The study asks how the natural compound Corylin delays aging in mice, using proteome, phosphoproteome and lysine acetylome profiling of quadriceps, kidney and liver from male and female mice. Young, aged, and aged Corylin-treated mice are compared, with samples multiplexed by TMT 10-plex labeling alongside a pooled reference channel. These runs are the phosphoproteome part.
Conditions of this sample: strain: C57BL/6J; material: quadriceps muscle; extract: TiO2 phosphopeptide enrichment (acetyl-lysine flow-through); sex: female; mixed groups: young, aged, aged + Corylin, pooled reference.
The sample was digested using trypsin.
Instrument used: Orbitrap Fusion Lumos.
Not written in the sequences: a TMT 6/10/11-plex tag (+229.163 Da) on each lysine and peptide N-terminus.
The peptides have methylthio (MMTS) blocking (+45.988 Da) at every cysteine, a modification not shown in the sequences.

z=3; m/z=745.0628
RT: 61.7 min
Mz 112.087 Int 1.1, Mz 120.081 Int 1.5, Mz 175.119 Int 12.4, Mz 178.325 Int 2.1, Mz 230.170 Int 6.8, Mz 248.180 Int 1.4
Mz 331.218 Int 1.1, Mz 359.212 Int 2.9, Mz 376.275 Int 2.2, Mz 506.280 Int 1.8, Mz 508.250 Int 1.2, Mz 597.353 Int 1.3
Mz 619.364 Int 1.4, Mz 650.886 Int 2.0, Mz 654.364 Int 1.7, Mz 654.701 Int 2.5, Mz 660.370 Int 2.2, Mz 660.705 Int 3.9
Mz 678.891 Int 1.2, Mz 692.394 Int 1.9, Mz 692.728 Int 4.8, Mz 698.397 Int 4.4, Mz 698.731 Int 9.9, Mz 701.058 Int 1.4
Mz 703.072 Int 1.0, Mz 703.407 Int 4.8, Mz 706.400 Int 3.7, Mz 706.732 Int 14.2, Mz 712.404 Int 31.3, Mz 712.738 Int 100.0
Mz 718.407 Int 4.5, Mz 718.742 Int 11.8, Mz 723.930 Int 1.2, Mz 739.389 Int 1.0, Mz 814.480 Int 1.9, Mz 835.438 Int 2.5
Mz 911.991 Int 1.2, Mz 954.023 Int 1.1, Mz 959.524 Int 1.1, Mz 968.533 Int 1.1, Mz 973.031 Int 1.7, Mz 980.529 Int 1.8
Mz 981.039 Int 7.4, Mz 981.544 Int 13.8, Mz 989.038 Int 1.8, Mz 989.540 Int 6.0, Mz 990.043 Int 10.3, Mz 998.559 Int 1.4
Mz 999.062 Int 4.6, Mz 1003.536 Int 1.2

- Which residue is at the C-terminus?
  R, arginine.

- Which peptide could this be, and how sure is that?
  EFLSEKPRLS[+79.9663]FADR 0.99

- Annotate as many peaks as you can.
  [(112.087, "imm R-NH3"), (120.081, "imm F"), (175.119, "y1"), (230.170, "tag ion"), (331.218, "a1"), (359.212, "b1"), (506.280, "b2"), (508.250, "y4"), (619.364, "b3"), (650.886, "y9-H3PO4 2+"), (706.400, "b4"), (712.404, "parent-H3PO4 3+"), (739.389, "parent-NH3 3+"), (814.480, "b10-H3PO4 2+"), (835.438, "b5"), (981.039, "b13-H3PO4 2+"), (981.544, "b13-H3PO4 2+ isotope")]

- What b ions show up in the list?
  b1, b2, b3, b4 and b5.